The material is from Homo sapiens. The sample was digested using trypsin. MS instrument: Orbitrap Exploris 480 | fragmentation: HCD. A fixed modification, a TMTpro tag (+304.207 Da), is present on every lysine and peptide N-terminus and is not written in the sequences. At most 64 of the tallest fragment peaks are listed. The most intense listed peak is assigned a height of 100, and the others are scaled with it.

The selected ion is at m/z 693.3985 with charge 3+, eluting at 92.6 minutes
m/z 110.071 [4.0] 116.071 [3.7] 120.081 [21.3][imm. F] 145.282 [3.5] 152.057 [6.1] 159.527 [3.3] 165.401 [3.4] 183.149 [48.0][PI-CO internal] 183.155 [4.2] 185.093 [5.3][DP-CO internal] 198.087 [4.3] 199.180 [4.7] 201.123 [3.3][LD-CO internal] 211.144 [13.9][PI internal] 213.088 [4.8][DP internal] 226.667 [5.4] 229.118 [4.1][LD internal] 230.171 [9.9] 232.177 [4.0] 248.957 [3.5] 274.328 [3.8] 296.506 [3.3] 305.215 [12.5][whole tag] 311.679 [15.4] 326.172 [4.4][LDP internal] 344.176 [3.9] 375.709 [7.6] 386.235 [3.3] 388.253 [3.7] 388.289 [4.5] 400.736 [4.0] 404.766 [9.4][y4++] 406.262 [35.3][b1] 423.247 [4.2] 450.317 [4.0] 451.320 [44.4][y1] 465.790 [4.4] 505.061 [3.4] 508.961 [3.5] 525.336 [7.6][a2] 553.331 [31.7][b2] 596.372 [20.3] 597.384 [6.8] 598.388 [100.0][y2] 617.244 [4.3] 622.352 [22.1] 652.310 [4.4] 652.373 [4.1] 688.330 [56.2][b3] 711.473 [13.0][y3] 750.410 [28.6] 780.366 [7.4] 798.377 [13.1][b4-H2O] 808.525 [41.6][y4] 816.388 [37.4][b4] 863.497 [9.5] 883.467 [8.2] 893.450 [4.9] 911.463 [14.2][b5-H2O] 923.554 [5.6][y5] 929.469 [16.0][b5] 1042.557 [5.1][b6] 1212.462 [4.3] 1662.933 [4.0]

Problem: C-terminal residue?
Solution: It is lysine (K).

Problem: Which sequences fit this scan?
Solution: TFC[Dioxidation]QLILDPIFK
Confidence: probable
Alternatives: -

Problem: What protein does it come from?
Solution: Elongation factor 2 (EEF2, P13639), residues 288 to 299.